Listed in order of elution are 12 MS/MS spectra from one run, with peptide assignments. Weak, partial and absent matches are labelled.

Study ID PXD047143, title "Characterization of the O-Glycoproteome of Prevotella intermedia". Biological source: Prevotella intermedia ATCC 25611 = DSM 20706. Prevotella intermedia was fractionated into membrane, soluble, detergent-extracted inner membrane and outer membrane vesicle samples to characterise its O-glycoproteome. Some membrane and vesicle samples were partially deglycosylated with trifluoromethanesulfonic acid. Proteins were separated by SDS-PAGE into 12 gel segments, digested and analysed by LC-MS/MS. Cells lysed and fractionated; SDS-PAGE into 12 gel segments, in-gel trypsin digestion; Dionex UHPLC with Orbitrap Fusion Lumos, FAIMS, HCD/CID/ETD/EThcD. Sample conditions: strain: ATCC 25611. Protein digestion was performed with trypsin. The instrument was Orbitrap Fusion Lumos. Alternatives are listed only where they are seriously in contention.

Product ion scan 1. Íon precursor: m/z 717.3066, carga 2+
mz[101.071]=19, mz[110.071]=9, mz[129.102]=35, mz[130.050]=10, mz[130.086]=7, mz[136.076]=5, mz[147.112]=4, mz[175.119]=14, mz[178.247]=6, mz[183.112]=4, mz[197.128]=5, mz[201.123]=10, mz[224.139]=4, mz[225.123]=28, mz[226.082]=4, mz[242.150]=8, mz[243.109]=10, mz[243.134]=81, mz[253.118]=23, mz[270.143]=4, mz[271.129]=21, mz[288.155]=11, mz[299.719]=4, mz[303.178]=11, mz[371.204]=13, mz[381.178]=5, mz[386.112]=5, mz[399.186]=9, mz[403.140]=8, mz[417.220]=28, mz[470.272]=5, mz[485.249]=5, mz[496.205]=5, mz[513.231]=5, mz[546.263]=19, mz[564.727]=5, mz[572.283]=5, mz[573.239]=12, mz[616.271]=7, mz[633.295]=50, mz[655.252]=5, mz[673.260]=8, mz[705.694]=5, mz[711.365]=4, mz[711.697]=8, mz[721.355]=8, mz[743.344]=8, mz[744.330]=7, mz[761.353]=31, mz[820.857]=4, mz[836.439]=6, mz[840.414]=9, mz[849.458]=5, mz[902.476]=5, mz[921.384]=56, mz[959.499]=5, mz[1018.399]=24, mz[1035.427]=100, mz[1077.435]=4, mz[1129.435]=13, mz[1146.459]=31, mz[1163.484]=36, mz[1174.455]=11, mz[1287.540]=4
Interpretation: (ac)-DLQNC(cam)QSENQR (confidence 0.85); or anything else (confidence 0.15)
Precursor mass error: -1.0 ppm | Bond coverage: 9 of 10 | Precursor neutral mass: 1432.599 Da
Explained peaks: 175.119: y(1), 303.178: y(2), 417.220: y(3), 546.263: y(4), 633.295: y(5), 761.353: y(6), 381.178: y(6) 2+, 921.384: y(7), 1035.427: y(8), 1163.484: y(9), 271.129: b(2), 399.186: b(3), 513.231: b(4), 673.260: b(5), 616.271: y(5)-NH3, 743.344: y(6)-H2O, 744.330: y(6)-NH3, 1018.399: y(8)-NH3, 1146.459: y(9)-NH3, 573.239: y(9)-H2O 2+, 253.118: b(2)-H2O, 496.205: b(4)-NH3, 655.252: b(5)-H2O, 130.050: a(1), 243.134: a(2), 242.150: int(LQ), 243.109: int(QN), 403.140: int(QNC(cam)), 101.071: Imm-Q

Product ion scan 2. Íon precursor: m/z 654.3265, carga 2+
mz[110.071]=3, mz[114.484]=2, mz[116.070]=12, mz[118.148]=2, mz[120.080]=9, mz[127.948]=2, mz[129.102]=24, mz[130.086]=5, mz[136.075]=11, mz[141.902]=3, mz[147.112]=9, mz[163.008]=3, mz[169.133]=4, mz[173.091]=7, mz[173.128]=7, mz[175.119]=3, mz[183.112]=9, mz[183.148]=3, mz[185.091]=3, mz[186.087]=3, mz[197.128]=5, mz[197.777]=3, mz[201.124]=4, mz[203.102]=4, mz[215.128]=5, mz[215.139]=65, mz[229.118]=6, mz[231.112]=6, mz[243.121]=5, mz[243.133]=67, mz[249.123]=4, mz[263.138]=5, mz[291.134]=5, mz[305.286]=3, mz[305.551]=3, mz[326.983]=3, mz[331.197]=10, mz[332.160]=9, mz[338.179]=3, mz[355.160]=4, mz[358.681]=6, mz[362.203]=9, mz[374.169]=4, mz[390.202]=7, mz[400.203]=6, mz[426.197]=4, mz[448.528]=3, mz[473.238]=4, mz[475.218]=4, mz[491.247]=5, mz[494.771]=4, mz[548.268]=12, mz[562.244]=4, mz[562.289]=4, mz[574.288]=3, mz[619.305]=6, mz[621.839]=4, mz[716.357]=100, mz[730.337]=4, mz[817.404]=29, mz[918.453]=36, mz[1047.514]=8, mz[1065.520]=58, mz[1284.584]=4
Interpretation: VE(me)FTTPAGEAGSK (confidence 0.90)
Precursor mass error: -1.6 ppm | Bond coverage: 9 of 12 | Precursor neutral mass: 1306.638 Da
Explained peaks: 147.112: y(1), 362.203: y(4), 548.268: y(6), 619.305: y(7), 716.357: y(8), 358.681: y(8) 2+, 918.453: y(10), 1065.520: y(11), 243.133: b(2), 390.202: b(3), 491.247: b(4), 817.404: b(8), 129.102: y(1)-H2O, 130.086: y(1)-NH3, 400.203: y(9)-H2O 2+, 1047.514: y(11)-H2O, 473.238: b(4)-H2O, 574.288: b(5)-H2O, 215.139: a(2), 185.091: int(TT-H2O), 203.102: int(TT), 231.112: int(FT-H2O), 249.123: int(FT), 263.138: int(E(me)F-CO), 291.134: int(E(me)F), 355.160: int(PAGE), 426.197: int(PAGEA), 120.080: Imm-F

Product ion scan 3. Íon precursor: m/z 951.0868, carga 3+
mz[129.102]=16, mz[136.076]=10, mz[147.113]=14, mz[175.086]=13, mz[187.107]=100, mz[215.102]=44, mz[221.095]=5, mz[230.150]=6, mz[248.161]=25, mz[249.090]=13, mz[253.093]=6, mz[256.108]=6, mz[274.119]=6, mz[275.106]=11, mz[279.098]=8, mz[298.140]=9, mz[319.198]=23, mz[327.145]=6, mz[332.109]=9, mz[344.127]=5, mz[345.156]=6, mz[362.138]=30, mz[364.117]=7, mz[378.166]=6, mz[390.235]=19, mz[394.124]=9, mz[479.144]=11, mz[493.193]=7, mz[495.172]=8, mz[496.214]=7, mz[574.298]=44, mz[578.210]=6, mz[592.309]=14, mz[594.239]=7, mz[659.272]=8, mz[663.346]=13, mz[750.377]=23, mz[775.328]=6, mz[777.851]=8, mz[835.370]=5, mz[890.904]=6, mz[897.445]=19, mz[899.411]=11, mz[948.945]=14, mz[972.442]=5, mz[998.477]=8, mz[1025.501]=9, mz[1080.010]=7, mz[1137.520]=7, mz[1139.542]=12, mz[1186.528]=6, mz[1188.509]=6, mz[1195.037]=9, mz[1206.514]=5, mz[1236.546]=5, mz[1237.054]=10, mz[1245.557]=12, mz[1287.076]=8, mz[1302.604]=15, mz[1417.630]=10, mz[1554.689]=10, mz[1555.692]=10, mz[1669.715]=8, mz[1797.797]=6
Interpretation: DVM(ox)TDDYVVKDHDYNQFSAW(ox)AATK (confidence 0.90)
Precursor mass error: -2.0 ppm | Bond coverage: 22 of 23 | Precursor neutral mass: 2850.239 Da
Explained peaks: 147.113: y(1), 248.161: y(2), 319.198: y(3), 390.235: y(4), 592.309: y(5), 663.346: y(6), 750.377: y(7), 897.445: y(8), 1025.501: y(9), 1139.542: y(10), 1302.604: y(11), 1417.630: y(12), 1554.689: y(13), 777.851: y(13) 2+, 1669.715: y(14), 835.370: y(14) 2+, 1797.797: y(15), 899.411: y(15) 2+, 948.945: y(16) 2+, 998.477: y(17) 2+, 1080.010: y(18) 2+, 1137.520: y(19) 2+, 1195.037: y(20) 2+, 1245.557: y(21) 2+, 215.102: b(2), 362.138: b(3), 578.210: b(5), 775.328: b(13) 2+, 129.102: y(1)-H2O, 230.150: y(2)-H2O, 574.298: y(5)-H2O, 890.904: y(15)-NH3 2+, 1186.528: y(20)-NH3 2+, 1236.546: y(21)-H2O 2+, 1237.054: y(21)-NH3 2+, 298.140: b(3)-CH4SO, 344.127: b(3)-H2O, 187.107: a(2), 221.095: int(M(ox)T-CO), 249.090: int(M(ox)T), 253.093: int(DH), 274.119: int(AW(ox)), 279.098: int(DY), 332.109: int(TDD), 345.156: int(AW(ox)A), 364.117: int(M(ox)TD), 378.166: int(DYV), 394.124: int(DDY), 479.144: int(M(ox)TDD), 493.193: int(DDYV), 495.172: int(TDDY), 496.214: int(KDHD), 136.076: Imm-Y, 1555.692: y(13) isotope

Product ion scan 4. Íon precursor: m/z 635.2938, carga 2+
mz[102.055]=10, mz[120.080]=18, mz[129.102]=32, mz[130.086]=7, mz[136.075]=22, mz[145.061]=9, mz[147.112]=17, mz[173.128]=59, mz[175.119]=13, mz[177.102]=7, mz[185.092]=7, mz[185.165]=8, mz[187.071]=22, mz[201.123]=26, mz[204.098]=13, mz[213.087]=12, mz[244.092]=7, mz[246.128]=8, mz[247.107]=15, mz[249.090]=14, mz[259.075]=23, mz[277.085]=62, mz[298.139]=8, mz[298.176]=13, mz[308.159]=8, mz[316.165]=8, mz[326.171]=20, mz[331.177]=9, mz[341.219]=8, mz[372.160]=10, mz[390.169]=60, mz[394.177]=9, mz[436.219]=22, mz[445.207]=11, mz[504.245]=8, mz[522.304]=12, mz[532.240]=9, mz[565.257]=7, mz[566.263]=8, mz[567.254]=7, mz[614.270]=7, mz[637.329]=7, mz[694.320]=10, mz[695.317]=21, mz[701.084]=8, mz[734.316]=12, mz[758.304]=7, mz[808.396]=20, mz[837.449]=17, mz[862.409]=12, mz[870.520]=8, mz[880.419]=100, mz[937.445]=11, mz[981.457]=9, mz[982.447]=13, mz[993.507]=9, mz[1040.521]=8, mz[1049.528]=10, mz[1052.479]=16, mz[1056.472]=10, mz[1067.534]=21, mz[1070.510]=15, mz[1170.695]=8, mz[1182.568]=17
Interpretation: M(ox)EIPFAESW(ox)K (confidence 0.75); or anything else (confidence 0.25)
Precursor neutral mass: 1268.573 Da
Explained peaks: 147.112: y(1), 436.219: y(3), 565.257: y(4), 880.419: y(7), 993.507: y(8), 277.085: b(2), 390.169: b(3), 129.102: y(1)-H2O, 130.086: y(1)-NH3, 331.177: y(2)-H2O, 862.409: y(7)-H2O, 213.087: b(2)-CH4SO, 259.075: b(2)-H2O, 326.171: b(3)-CH4SO, 372.160: b(3)-H2O, 249.090: a(2), 316.165: int(PFA), 445.207: int(PFAE), 532.240: int(PFAES), 734.316: int(PFAESW(ox)), 102.055: Imm-E, 120.080: Imm-F

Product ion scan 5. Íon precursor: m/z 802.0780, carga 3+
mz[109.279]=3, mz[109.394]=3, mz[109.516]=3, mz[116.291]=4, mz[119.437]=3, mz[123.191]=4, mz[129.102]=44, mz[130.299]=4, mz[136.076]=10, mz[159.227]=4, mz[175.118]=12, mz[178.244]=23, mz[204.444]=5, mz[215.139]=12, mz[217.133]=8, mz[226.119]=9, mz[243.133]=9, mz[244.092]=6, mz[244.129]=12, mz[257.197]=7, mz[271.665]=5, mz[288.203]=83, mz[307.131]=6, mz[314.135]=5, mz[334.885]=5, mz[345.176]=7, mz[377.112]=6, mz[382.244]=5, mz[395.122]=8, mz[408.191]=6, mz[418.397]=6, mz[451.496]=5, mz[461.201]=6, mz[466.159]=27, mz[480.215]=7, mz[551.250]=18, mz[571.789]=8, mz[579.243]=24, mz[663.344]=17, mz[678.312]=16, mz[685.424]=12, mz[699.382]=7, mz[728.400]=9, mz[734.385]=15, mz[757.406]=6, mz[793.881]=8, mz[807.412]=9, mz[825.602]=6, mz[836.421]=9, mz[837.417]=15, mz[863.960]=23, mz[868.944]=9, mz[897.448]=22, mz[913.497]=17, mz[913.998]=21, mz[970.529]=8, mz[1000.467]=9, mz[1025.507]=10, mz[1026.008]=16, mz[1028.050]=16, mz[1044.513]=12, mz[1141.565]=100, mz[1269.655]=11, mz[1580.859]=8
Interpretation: AC(triox)KDIVLTDKKPFYAPYDIR (confidence 0.80); or anything else (confidence 0.20)
Precursor neutral mass: 2403.212 Da
Explained peaks: 175.118: y(1), 288.203: y(2), 663.344: y(5), 734.385: y(6), 897.448: y(7), 1044.513: y(8), 1141.565: y(9), 1269.655: y(10), 699.382: y(11) 2+, 807.412: y(13) 2+, 863.960: y(14) 2+, 913.497: y(15) 2+, 466.159: b(4), 579.243: b(5), 678.312: b(6), 551.250: a(5), 215.139: int(LT), 244.129: int(KD), 257.197: int(KK), 345.176: int(TDK), 395.122: int(C(triox)KD), 408.191: int(PFY), 136.076: Imm-Y, 913.998: y(15) 2+ isotope

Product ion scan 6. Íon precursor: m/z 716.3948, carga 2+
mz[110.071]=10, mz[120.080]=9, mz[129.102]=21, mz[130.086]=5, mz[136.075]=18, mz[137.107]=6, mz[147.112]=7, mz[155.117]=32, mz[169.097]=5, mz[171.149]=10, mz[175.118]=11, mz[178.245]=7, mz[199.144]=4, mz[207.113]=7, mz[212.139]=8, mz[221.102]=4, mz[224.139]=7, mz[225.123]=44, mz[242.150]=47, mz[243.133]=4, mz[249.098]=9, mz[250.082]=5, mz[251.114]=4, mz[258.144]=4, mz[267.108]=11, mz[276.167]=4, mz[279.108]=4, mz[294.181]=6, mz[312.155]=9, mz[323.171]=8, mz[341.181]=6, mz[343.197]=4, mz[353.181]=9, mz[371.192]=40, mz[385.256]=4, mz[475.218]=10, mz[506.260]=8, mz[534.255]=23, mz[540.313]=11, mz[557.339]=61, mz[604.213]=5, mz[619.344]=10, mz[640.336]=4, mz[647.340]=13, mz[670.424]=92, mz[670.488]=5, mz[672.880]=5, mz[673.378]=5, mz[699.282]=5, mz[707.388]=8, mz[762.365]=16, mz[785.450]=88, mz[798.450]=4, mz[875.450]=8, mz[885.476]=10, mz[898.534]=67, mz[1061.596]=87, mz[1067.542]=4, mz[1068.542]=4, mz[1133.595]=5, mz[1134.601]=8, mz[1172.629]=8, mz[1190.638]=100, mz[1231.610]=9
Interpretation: (+26)-SKEYIDIPAITR (confidence 0.60); or anything else (confidence 0.40)
Precursor neutral mass: 1430.775 Da
Explained peaks: 175.118: y(1), 276.167: y(2), 557.339: y(5), 670.424: y(6), 785.450: y(7), 898.534: y(8), 1061.596: y(9), 1190.638: y(10), 242.150: b(2), 371.192: b(3), 534.255: b(4), 647.340: b(5), 762.365: b(6), 875.450: b(7), 540.313: y(5)-NH3, 1172.629: y(10)-H2O, 224.139: b(2)-H2O, 225.123: b(2)-NH3, 353.181: b(3)-H2O, 343.197: a(3), 506.260: a(4), 619.344: a(5), 707.388: precursor-H2O 2+, 169.097: int(PA), 258.144: int(KE), 136.075: Imm-Y

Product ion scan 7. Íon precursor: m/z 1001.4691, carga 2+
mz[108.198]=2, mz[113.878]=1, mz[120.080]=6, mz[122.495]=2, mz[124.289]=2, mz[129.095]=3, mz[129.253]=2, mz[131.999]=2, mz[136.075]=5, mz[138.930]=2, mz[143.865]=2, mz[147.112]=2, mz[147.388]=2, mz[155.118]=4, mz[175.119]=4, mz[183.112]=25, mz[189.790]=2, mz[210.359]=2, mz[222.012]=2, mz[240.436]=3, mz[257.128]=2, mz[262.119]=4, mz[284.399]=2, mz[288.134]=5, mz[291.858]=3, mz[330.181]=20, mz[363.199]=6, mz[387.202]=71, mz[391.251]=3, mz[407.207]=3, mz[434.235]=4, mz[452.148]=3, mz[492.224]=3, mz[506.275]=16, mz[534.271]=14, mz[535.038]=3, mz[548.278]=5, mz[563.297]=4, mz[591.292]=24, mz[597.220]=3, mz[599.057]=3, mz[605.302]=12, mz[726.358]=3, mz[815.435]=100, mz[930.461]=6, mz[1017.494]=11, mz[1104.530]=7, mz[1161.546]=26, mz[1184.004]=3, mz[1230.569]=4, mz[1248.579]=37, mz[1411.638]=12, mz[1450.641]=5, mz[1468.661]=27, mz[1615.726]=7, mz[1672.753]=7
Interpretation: (+26)-VGFGFGYSGSSDPLGNASTR (confidence 0.90)
Precursor mass error: +0.4 ppm | Bond coverage: 16 of 19 | Precursor neutral mass: 2000.924 Da
Explained peaks: 175.119: y(1), 363.199: y(3), 434.235: y(4), 548.278: y(5), 605.302: y(6), 815.435: y(8), 930.461: y(9), 1017.494: y(10), 1104.530: y(11), 1161.546: y(12), 1248.579: y(13), 1411.638: y(14), 1468.661: y(15), 1615.726: y(16), 1672.753: y(17), 183.112: b(2), 330.181: b(3), 387.202: b(4), 534.271: b(5), 591.292: b(6), 1230.569: y(13)-H2O, 1450.641: y(15)-H2O, 155.118: a(2), 506.275: a(5), 563.297: a(6), 262.119: int(GFG), 120.080: Imm-F, 136.075: Imm-Y

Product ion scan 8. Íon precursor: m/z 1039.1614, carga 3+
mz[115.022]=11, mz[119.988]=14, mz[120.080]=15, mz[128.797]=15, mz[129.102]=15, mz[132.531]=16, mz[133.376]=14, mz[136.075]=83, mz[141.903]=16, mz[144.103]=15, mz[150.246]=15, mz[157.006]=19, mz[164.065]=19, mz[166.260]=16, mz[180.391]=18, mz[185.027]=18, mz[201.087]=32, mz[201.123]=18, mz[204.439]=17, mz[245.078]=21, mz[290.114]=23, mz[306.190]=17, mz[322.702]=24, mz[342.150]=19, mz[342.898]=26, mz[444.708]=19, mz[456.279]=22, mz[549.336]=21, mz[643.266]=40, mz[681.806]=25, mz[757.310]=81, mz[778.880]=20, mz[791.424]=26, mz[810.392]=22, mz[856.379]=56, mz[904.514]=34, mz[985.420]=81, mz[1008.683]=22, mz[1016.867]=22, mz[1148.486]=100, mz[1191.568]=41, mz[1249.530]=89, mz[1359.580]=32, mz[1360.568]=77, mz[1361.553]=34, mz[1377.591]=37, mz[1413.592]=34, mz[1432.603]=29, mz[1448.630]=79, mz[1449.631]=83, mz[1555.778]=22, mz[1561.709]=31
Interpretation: VDKLTYALDEVGYSIAQTYEVNH(cam)TEEA (confidence 0.40); or anything else (confidence 0.60)
Precursor neutral mass: 3114.462 Da
Explained peaks: 643.266: y(5), 757.310: y(6), 856.379: y(7), 985.420: y(8), 1148.486: y(9), 1249.530: y(10), 1377.591: y(11), 1448.630: y(12), 1561.709: y(13), 456.279: b(4), 791.424: b(7), 904.514: b(8), 201.087: y(2)-H2O, 1359.580: y(11)-H2O, 1360.568: y(11)-NH3, 201.123: int(SI), 245.078: int(DE), 136.075: Imm-Y, 1449.631: y(12) isotope

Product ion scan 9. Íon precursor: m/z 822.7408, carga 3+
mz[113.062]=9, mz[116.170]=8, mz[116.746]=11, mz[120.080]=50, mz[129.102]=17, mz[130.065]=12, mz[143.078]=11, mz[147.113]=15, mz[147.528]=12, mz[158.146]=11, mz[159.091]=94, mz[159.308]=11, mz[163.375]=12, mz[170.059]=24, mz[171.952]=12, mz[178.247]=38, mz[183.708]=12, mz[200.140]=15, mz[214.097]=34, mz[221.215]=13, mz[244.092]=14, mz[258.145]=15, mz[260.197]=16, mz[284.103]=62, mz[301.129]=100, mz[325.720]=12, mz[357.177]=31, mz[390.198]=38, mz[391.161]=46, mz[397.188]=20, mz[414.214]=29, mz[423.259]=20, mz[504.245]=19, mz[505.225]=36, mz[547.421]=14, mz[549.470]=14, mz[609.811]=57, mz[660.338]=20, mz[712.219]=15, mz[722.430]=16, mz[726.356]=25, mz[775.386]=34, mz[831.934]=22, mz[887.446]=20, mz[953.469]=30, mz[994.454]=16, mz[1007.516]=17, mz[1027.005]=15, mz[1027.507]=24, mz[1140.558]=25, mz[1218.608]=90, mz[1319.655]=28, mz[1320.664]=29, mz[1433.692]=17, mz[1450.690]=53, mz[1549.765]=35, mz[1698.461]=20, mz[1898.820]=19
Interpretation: WNLFDQIVMTPNFLNKN(deam)NEK (confidence 0.75); or WNLFDQIVMTPNFLN(deam)KNNEK (confidence 0.15)
These differ only in where the modification sits.
Precursor neutral mass: 2465.201 Da
Explained peaks (first sequence): 147.113: y(1), 390.198: y(3), 505.225: y(4), 1007.516: y(8), 1218.608: y(10), 609.811: y(10) 2+, 1319.655: y(11), 660.338: y(11) 2+, 1450.690: y(12), 1549.765: y(13), 775.386: y(13) 2+, 831.934: y(14) 2+, 953.469: y(16) 2+, 1027.005: y(17) 2+, 1140.558: y(19) 2+, 301.129: b(2), 414.214: b(3), 129.102: y(1)-H2O, 258.145: y(2)-H2O, 887.446: y(15)-NH3 2+, 284.103: b(2)-NH3, 397.188: b(3)-NH3, 244.092: int(DQ), 357.177: int(DQI), 391.161: int(FDQ), 504.245: int(LFDQ), 120.080: Imm-F, 159.091: Imm-W, 1027.507: y(17) 2+ isotope, 1320.664: y(11) isotope

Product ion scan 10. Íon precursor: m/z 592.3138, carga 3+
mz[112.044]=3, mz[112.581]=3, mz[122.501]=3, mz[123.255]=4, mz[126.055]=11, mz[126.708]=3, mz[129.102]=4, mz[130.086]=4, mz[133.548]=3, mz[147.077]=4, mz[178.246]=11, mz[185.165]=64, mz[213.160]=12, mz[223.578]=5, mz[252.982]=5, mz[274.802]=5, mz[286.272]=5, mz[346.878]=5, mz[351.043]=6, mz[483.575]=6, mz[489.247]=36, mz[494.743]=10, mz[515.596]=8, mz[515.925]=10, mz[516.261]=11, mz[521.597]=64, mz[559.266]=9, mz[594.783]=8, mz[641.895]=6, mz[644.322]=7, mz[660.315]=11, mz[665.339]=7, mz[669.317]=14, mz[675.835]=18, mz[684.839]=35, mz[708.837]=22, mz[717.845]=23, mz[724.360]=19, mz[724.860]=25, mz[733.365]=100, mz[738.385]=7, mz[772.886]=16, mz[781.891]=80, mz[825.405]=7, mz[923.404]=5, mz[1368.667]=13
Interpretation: LVPPPLAFDVLEAVEK, carrying a calcium ion in place of two protons (+37.947 Da) at an undetermined site (confidence 0.40); or anything else (confidence 0.60)
Precursor neutral mass: 1773.920 Da
Explained peaks: 825.405: y(7), 1368.667: y(12), 684.839: y(12) 2+, 733.365: y(13) 2+, 489.247: y(13) 3+, 781.891: y(14) 2+, 521.597: y(14) 3+, 213.160: b(2), 129.102: y(1)-H2O, 130.086: y(1)-NH3, 923.404: y(8)-NH3, 675.835: y(12)-H2O 2+, 724.360: y(13)-H2O 2+, 772.886: y(14)-H2O 2+, 185.165: a(2), 724.860: y(13)-H2O 2+ isotope

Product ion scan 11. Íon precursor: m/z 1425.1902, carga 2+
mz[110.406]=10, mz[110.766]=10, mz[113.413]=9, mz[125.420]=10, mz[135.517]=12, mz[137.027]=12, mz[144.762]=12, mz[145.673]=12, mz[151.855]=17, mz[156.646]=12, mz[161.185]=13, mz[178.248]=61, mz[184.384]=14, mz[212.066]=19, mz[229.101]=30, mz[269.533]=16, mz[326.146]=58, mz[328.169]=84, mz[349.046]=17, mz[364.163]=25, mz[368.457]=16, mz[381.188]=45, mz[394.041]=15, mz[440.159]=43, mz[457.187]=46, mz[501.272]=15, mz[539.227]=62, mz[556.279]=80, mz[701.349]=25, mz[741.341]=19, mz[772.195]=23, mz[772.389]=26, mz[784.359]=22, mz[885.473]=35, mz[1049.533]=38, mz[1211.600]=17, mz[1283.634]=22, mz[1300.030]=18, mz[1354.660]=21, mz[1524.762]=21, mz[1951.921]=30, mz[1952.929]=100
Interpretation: NNPMVIDIPDESGIAAYYLAYDYLK with an M+1 precursor (confidence 0.90)
Bond coverage: 8 of 24 | Precursor neutral mass: 2848.366 Da (M+1 peak)
Explained peaks: 701.349: y(5), 772.389: y(6), 885.473: y(7), 1211.600: y(9), 1951.921: y(17), 326.146: b(3), 457.187: b(4), 784.359: b(7), 212.066: b(2)-NH3, 440.159: b(4)-NH3, 539.227: b(5)-NH3, 328.169: int(PMV), 556.279: int(PMVID), 1952.929: y(17) isotope

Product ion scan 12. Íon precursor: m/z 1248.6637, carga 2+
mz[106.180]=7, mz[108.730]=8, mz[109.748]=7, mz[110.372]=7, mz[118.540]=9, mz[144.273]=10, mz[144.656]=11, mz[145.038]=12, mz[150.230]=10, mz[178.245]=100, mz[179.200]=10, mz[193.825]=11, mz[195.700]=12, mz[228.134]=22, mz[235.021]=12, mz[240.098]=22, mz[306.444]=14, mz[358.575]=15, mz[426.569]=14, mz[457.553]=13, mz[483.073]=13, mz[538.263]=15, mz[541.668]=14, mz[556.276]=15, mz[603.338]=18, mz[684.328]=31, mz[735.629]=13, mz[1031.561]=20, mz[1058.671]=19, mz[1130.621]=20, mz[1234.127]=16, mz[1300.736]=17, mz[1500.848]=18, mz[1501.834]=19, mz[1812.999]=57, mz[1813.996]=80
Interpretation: INAEQQPSQSLGIVLESVE(me)ALEK (confidence 0.20); or INAEQQPSQSLGIVLESVEALE(me)K (confidence 0.20); or anything else (confidence 0.60)
These differ only in where the modification sits.
Precursor neutral mass: 2495.313 Da
Explained peaks (first sequence): 603.338: y(5), 1031.561: y(9), 1130.621: y(10), 1300.736: y(12), 1500.848: y(14), 1812.999: y(17), 228.134: b(2), 556.276: b(5), 684.328: b(6), 538.263: b(5)-H2O, 1813.996: y(17) isotope